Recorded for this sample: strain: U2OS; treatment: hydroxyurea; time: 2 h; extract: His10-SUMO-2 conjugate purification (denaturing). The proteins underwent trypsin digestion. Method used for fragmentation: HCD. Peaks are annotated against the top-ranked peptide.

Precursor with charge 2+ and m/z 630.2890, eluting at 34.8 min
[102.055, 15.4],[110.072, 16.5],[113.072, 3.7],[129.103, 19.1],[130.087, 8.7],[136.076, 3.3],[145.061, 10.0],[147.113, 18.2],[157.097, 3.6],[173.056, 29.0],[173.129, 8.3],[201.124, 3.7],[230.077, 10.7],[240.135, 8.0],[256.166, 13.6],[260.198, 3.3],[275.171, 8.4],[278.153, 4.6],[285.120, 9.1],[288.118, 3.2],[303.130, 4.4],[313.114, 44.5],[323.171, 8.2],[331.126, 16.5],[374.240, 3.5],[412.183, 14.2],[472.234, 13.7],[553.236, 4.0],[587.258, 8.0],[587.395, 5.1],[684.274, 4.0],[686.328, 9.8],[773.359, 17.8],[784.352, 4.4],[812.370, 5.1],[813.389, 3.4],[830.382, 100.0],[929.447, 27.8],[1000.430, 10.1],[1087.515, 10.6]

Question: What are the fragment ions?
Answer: 147.113 y1+, 278.153 y2+, 472.234 y4+, 587.258 y5+, 686.328 y6+, 773.359 y7+, 830.382 y8+, 929.447 y9+, 1087.515 y11+, 173.056 b1+, 230.077 b2+, 331.126 b3+, 129.103 y1-H2O+, 130.087 y1-NH3+, 812.370 y8-H2O+, 313.114 b3-H2O+, 412.183 b4-H2O+, 145.061 a1+, 303.130 a3+, 157.097 int. VG, 173.129 int. TV-CO, 201.124 int. TV, 102.055 imm E, 110.072 imm H

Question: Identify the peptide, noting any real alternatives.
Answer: [+43.0058]-EGTVGSVDGHMK
Confidence: 0.99
Lower-ranked matches: none close